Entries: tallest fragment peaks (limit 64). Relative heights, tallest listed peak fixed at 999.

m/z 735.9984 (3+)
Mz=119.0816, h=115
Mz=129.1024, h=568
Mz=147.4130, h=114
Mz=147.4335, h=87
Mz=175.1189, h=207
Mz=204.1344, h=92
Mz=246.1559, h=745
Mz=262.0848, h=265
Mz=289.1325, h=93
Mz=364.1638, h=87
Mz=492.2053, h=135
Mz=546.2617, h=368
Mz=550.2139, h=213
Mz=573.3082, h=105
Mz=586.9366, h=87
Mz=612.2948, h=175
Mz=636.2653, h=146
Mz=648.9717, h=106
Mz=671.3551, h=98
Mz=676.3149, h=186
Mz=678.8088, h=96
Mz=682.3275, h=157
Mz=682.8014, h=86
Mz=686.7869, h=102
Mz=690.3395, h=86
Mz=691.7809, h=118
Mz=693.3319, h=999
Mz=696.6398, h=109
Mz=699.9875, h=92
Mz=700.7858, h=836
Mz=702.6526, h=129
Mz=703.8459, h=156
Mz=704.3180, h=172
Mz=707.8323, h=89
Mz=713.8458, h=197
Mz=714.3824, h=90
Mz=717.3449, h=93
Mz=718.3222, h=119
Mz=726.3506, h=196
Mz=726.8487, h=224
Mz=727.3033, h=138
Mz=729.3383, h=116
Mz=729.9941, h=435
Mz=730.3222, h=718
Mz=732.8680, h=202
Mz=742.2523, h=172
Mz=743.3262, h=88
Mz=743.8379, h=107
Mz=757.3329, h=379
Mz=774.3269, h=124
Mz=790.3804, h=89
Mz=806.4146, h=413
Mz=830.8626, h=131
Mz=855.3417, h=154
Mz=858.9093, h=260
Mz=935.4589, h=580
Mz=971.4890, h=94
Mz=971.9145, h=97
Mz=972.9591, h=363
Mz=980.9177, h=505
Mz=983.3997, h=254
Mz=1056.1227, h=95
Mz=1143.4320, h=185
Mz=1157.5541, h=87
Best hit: TC[Carbamidomethyl]NNHDIQC[Carbamidomethyl]KEIFGQDAR, probability 99%
Modifications: carbamidomethylation on C2 and carbamidomethylation on C9 | Cleavages seen: 13 of 17 | Neutral mass: 2204.973 Da | Order taken from the database: T1-C2, G14-D16
Ion assignments: 175.1189 [y1] | 246.1559 [y2] | 546.2617 [y5] | 693.3319 [y6] | 806.4146 [y7] | 935.4589 [y8] | 612.2948 [y10++] | 732.8680 [y12++] | 790.3804 [y13++] | 858.9093 [y14++] | 972.9591 [y16++] | 648.9717 [y16+++] | 262.0848 [b2] | 742.2523 [b6] | 855.3417 [b7] | 983.3997 [b8] | 492.2053 [b8++] | 1143.4320 [b9] | 636.2653 [b10++] | 700.7858 [b11++] | 757.3329 [b12++] | 830.8626 [b13++] | 980.9177 [b16++] | 691.7809 [b11-H2O++] | 971.9145 [b16-H2O++] | 729.9941 [precursor-H2O+++] | 730.3222 [precursor-NH3+++] | 289.1325 [int(C[Carbamidomethyl]K)]

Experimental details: The sample: run type: standard. Ion dissociation was performed by HCD. The peptides are synthetic standards.